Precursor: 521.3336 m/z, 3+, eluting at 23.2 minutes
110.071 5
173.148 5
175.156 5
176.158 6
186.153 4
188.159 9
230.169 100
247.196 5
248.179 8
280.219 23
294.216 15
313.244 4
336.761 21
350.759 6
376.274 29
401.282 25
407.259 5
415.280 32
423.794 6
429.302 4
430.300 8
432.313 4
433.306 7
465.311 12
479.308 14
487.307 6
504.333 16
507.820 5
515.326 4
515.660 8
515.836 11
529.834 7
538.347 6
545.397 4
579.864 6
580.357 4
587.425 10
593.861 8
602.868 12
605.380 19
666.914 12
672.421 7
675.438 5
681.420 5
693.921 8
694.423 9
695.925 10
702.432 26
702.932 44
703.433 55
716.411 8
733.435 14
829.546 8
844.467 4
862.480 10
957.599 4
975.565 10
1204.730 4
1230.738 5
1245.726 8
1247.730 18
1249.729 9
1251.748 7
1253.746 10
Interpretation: (+229.16)-K(+229.16)LEQTQK(+229.16) [almost certain]
Formula: C61[13C]12H127N14[15N]3O19
Calculated monoisotopic mass: 1560.9808 Da
Explained intensity: 42%
From protein: Protein O-mannosyl-transferase TMTC4 (Tmtc4, Q8BG19)
Protein positions: 732-738
Measured neutral mass: 1560.979 Da
Residues whose order the peaks leave open: none
Peak identities:
230.169: tag ion
294.216: b1^2+
350.759: b2^2+
376.274: y1
415.280: b3^2+
479.308: b4^2+
487.307: y2-NH3
504.333: y2
515.326: precursor-H2O^3+
515.660: precursor-NH3^3+
529.834: b5^2+
587.425: b1
593.861: b6^2+
605.380: y3
716.411: y4-NH3
733.435: y4
829.546: b3
844.467: y5-H2O
862.480: y5
975.565: y6

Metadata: Species in the dataset: Homo sapiens and Mus musculus. Sample conditions: method: TMT isobaric labelling, high pH reversed-phase fractionation, nanoLC-MS/MS DDA; fraction: fraction 3. Proteins were subjected to digestion with trypsin. Fragmentation = HCD.